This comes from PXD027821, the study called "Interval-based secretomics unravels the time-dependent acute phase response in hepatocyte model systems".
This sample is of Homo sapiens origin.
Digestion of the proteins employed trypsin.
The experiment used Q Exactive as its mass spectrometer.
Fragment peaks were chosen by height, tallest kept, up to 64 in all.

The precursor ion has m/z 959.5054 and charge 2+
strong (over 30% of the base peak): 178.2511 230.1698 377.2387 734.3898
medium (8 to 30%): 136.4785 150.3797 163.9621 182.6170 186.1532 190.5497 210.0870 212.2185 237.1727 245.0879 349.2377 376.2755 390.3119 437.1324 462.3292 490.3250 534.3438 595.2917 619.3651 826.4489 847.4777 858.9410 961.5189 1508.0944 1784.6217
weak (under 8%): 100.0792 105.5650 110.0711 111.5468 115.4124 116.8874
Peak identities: 376.2755 y1 +K(tmt), 534.3438 y3 +AS, 826.4489 y5 +YE, 377.2387 b1 +(tmt)-F, 490.3250 b2 +I, 619.3651 b3 +E, 734.3898 b4 +D, 847.4777 b5 +L, 961.5189 b6 +N, 462.3292 a2, 230.1698 cleaved tag
Call: (tmt)-FIEDLNMYEASK(tmt) 99%
Theoretical neutral mass: 1916.9959 Da
Mass error: +0.2 ppm
Backbone bonds with an ion: 9 of 11
Protein: LIM domain-containing protein 1 (LIMD1, Q9UGP4)
Protein positions: 14-25
Species: Homo sapiens
Measured neutral mass: 1916.996 Da
Order not fixed by the main ion series: Y8-E9, A10-S11